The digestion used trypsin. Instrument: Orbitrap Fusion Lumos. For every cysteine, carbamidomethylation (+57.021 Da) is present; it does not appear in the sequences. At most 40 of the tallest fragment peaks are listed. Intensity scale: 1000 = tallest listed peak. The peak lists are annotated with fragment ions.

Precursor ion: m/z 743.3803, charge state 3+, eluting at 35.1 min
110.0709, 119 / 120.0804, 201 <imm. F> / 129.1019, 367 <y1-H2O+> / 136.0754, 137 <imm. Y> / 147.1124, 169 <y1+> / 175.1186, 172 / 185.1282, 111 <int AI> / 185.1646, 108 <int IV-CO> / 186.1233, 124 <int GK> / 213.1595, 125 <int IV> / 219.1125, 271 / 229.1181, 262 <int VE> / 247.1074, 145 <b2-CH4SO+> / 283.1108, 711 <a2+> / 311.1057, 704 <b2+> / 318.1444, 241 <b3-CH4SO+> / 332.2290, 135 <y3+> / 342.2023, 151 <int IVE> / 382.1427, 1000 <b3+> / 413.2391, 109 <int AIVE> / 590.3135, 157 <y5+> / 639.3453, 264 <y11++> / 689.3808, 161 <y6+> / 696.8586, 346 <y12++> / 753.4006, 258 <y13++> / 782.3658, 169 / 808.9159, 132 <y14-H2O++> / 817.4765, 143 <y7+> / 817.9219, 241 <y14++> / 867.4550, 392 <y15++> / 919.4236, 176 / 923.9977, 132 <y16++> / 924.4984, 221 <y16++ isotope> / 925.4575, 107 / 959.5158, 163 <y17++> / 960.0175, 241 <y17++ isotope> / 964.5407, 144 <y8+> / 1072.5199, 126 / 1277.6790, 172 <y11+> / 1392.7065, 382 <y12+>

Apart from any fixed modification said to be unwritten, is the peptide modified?
Yes - oxidation on M1 and deamidation on N8.

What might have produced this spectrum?
M(+15.99)YAIVEIN(+0.98)GQQFKVEEGKK [almost certain, 99%]

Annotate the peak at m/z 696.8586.
m/z 696.8586 is labelled y12++, which refers to the last 12 residues (NGQQFKVEEGKK), charge 2+.

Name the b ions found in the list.
b2 and b3.